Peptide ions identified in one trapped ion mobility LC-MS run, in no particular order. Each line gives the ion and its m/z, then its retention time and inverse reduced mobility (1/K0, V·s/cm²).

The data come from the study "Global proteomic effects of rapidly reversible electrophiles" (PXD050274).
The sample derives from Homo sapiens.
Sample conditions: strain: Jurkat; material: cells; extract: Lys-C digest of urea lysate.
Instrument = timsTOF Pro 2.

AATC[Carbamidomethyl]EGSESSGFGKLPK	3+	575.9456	23.3	0.863
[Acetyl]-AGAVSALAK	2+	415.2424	19.8	0.723
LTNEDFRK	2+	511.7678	16.8	0.816
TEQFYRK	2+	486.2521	16.1	0.792
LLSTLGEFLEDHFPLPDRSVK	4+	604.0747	46.9	0.848
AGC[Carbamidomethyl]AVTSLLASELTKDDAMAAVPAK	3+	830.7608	41.3	1.072
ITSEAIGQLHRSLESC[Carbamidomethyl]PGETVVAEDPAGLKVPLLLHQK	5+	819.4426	37.9	1.017
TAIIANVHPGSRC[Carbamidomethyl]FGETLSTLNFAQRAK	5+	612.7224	34.5	0.922
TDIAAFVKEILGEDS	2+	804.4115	55.5	1.027
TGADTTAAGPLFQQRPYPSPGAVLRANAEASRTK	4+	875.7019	32.4	1.077
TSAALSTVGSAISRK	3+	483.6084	26.1	0.805
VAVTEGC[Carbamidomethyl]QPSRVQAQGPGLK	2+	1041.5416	22.7	1.169
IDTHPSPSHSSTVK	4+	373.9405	13.9	0.721
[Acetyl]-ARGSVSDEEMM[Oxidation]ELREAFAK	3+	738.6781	37.5	0.938
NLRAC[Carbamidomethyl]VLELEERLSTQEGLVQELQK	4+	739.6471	44.4	0.942
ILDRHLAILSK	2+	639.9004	27.2	0.939
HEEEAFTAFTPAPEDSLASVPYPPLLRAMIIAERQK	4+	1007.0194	48.3	1.171
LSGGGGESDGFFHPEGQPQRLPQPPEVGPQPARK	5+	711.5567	30.6	0.973
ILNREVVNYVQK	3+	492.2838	25.6	0.769
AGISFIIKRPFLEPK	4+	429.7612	35.5	0.774
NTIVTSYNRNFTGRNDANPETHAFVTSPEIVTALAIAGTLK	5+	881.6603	44.8	1.065
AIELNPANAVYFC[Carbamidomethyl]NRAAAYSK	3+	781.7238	35.7	0.917
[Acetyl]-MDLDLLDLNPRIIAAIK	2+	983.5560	54.7	1.192
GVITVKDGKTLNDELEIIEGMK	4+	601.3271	39.2	0.847
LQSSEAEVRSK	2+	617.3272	14.1	0.919
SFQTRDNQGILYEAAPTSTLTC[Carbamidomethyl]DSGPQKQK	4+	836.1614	30.1	1.019
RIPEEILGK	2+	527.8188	26.1	0.852
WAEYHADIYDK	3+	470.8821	26.7	0.792
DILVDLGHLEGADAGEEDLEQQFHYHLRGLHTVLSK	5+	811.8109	43.4	0.969
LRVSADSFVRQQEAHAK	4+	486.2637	23.6	0.767
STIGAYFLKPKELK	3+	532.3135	30.5	0.848
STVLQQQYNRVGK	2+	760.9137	22.4	1.008
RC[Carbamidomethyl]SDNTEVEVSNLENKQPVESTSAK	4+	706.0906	24.1	0.924
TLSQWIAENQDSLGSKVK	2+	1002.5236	34.9	1.170
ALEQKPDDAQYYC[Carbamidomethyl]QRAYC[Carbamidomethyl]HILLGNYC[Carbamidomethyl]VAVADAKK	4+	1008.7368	33.3	1.103
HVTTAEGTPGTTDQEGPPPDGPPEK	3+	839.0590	20.4	0.900
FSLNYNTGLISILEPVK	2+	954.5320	49.3	1.117
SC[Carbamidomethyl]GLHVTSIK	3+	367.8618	21.4	0.730
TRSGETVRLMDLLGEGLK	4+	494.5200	38.8	0.744
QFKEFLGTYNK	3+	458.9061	28.1	0.769
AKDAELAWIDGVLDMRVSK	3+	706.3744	43.2	0.945
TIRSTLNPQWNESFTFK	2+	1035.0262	35.7	1.166
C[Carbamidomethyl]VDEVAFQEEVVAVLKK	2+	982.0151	42.4	1.189
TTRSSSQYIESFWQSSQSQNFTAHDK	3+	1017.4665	34.0	1.131
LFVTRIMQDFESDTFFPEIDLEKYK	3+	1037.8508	50.9	1.100
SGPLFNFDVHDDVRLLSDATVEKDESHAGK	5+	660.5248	39.1	0.867
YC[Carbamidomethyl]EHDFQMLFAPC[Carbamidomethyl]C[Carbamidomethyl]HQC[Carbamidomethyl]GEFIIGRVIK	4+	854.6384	40.6	1.029
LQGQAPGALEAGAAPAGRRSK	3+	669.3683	20.2	0.937
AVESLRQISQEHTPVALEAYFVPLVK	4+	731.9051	43.3	0.959
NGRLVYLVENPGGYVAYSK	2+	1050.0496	34.7	1.158
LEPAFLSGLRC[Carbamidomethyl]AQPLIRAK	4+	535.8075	37.3	0.823
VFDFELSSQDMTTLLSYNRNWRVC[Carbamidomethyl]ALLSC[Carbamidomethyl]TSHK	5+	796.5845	46.9	0.967
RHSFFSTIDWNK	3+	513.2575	31.2	0.761
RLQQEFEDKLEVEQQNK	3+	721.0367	26.0	0.912
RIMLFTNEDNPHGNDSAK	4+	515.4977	25.4	0.842
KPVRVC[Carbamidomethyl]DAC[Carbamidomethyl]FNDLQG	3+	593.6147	26.9	0.765
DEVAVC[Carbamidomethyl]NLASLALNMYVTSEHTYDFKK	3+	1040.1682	50.8	1.071
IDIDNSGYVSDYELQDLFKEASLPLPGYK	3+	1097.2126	50.4	1.085
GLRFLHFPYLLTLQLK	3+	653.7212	45.8	0.852
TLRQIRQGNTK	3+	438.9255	12.5	0.710
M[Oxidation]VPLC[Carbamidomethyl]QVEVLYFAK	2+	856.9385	42.7	1.096
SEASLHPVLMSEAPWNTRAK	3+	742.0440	32.3	0.924
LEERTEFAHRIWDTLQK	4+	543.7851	32.7	0.801